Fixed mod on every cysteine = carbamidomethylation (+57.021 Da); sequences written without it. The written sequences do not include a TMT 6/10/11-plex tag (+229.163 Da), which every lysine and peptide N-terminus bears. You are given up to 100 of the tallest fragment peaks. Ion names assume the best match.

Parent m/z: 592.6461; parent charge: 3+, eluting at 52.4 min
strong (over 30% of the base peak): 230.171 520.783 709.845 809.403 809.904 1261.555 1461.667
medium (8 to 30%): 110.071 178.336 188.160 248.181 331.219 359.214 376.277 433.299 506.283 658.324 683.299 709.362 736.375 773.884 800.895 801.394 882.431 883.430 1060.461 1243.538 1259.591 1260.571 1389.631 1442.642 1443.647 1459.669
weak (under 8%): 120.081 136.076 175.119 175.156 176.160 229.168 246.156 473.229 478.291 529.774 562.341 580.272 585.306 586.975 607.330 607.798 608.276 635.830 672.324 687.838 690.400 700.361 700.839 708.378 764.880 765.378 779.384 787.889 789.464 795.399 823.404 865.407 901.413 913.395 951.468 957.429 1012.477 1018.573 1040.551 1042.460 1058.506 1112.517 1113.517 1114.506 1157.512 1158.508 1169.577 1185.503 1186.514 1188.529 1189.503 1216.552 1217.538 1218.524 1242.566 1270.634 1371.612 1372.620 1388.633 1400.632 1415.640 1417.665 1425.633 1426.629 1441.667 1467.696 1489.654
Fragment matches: none
Matches: none found
Measured neutral mass: 1774.916 Da

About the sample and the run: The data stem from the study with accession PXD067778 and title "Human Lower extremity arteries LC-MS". Organism: Homo sapiens. Recorded for this sample: material: lower extremity artery. Digested with trypsin. The fragmentation method was HCD, and the measurements were made on TripleTOF 5600.